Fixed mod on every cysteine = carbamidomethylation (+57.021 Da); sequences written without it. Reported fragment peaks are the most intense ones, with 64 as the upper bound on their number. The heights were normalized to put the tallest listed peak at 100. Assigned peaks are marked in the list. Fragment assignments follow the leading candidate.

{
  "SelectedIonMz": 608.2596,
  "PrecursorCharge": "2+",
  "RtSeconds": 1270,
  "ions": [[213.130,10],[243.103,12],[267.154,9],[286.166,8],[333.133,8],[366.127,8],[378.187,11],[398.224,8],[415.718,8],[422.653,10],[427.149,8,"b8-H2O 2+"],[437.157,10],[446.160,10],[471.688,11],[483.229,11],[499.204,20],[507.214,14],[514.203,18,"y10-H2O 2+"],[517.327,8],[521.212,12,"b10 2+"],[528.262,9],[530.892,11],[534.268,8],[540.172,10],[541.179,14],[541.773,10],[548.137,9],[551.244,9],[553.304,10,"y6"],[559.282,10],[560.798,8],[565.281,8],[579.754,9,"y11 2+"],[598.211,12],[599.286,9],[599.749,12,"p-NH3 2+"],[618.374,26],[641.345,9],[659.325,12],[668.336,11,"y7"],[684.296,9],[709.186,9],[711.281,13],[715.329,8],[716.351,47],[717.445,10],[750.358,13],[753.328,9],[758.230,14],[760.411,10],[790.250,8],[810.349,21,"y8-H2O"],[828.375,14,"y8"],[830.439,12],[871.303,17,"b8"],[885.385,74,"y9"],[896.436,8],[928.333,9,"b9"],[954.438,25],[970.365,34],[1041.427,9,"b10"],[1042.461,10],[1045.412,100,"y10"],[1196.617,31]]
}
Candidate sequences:
1. GICGCDAHGIVG	0.99
Chemical formula: C48H78N16O17S2

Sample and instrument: Digestion enzyme: trypsin.